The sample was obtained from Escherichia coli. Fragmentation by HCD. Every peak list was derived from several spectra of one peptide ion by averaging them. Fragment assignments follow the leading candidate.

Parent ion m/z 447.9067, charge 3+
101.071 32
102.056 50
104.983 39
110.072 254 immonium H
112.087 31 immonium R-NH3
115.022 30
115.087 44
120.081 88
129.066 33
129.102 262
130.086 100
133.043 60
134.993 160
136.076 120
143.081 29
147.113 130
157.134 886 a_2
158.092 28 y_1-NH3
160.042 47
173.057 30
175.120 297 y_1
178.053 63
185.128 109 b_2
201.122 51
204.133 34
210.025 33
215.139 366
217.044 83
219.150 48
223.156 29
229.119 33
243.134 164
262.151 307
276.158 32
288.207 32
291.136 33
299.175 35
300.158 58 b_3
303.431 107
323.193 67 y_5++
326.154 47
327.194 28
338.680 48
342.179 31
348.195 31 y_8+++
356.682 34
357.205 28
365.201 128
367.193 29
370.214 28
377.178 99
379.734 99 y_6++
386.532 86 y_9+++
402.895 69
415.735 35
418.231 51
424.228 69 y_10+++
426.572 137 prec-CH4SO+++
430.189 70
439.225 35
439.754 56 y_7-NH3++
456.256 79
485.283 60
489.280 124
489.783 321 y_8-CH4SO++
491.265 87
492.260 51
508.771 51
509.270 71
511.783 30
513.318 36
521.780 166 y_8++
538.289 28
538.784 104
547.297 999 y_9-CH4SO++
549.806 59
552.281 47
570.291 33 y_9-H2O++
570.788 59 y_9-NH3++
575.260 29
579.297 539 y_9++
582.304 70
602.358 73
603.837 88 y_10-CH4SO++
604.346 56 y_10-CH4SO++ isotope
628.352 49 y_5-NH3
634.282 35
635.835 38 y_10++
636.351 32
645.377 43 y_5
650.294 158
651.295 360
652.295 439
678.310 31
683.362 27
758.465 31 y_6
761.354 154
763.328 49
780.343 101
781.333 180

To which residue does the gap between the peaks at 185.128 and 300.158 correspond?
The spacing comes out at 115.030. That corresponds to aspartate (D), residue mass 115.027.

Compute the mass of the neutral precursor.
The calculation (m/z − 1.00728) × 3 returns 1340.698 Da.

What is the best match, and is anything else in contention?
AIDM[Oxidation]HISNLRR, near certain